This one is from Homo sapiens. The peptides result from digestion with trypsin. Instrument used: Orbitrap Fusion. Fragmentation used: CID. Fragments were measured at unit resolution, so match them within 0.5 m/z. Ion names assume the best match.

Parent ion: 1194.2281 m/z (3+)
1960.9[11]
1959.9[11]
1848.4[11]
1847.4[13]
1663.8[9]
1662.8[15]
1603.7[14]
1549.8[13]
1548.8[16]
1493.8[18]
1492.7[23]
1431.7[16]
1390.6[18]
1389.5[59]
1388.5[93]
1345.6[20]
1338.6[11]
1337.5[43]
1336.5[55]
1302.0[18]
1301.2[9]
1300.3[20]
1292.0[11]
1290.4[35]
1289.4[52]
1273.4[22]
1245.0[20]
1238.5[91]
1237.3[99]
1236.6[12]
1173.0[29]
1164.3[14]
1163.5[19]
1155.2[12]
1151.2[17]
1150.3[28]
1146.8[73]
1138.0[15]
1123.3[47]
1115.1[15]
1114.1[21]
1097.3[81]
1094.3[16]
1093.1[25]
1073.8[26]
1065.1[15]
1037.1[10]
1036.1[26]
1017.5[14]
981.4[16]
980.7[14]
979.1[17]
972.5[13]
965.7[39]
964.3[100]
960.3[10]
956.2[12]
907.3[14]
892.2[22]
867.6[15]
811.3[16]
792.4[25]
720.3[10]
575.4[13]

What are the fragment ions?
792.4 = y5, 907.3 = y6 +D, 964.3 = y7 +G, 1150.3 = y8 +W, 1237.3 = y9 +S, 1336.5 = y10 +V, 1492.7 = y12 +GV, 960.3 = y16^2, 1097.3 = y18^2 +C[+57.0215]N, 1146.8 = y19^2 +V, 1245.0 = y21^2 +PV, 1273.4 = y22^2 +G, 1302.0 = y23^2 +G, 720.3 = b4, 892.2 = b6 +GD, 979.1 = b7 +S, 1093.1 = b9 +GG, 1289.4 = b11 +PV, 1388.5 = b12 +V, 1847.4 = b16, 980.7 = b17^2 +L, 1073.8 = b19^2 +QG, 1123.3 = b20^2 +V, 1163.5 = b21-18^2, 1036.1 = b8 or b18-18^2, 1603.7 = y13-17 or b29^2, 1094.3 = b9+i, 1151.2 = y8+i, 1238.5 = y9+i, 1290.4 = b11+i, 1389.5 = b12+i, 1493.8 = y12+i, 1848.4 = b16+i

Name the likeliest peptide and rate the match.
{"[+229.1629]-DSC[+57.0215]QGDSGGPVVC[+57.0215]NGQLQGVVSWGDGC[+57.0215]AQK[+229.1629]": 0.99}

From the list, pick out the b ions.
b4, b6, b7, b9, b11, b12, b16, b17, b19 and b20.

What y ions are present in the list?
y5, y6, y7, y8, y9, y10, y12, y16, y18, y19, y21, y22 and y23.

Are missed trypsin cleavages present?
No missed sites.

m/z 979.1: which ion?
It is b7 at m/z 979.1: the first 7 residues (DSCQGDS), charge 1+.